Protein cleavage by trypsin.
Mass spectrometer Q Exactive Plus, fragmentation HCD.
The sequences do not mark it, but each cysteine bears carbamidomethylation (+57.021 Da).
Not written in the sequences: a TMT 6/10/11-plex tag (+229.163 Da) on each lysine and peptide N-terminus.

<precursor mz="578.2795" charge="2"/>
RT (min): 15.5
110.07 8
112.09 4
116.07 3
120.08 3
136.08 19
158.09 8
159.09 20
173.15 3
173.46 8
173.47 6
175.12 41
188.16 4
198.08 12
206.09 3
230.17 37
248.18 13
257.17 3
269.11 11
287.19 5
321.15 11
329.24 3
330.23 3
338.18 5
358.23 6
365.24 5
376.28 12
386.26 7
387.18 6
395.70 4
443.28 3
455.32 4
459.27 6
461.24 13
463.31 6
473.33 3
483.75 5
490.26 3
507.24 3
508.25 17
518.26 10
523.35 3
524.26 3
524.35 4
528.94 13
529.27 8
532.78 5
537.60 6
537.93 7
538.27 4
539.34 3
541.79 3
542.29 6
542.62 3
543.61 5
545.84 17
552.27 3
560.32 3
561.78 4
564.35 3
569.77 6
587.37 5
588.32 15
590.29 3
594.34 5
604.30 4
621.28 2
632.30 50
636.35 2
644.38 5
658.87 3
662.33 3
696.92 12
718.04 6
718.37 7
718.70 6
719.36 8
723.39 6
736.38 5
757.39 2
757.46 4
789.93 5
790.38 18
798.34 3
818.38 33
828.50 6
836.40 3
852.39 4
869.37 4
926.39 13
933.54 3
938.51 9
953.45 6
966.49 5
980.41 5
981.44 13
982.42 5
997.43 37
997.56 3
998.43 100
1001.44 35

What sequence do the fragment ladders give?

A neutral mass of 1154.544 Da follows from the precursor at m/z 578.2795 with charge 2+.

y ions, from the C-terminus, starting at water plus a proton (19.018):
y1 175.12: +156.10 = R
y2 338.18: +163.06 = Y
y3 524.26: +186.08 = W
y5 798.34: +274.08 = a gap (could be C(+57.02) + N, in either order)
y6 869.37: +71.03 = A
Between the last y ion and the whole peptide (MH+): 286.18 = G with the terminal +229.16

b series, N-terminal residue first, counted from a proton (1.007):
b1 287.19: +286.18 = G with the terminal +229.16
b2 358.23: +71.04 = A
b3 518.26: +160.03 = C(+57.02)
b4 632.30: +114.04 = N
b5 818.38: +186.08 = W
b6 981.44: +163.06 = Y
Gap between the last b ion and the whole peptide (MH+, less water): 156.10 = R

Match: GACNWYR, calculated mass 1154.549 Da.

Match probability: 99%
Annotated peaks: imm R-NH3 112.09, imm Y 136.08, y1-NH3 158.09, imm W 159.09, y1 175.12, intact tag 230.17, b1 287.19, y2-NH3 321.15, a2 330.23, y2 338.18, b2 358.23, a3 490.26, y3-NH3 507.24, b3 518.26, y3 524.26, parent-NH3²⁺ 569.77, a4 604.30, y4-NH3 621.28, b4 632.30, a5 790.38, y5 798.34, b5 818.38, y6 869.37, a6 953.45, b6 981.44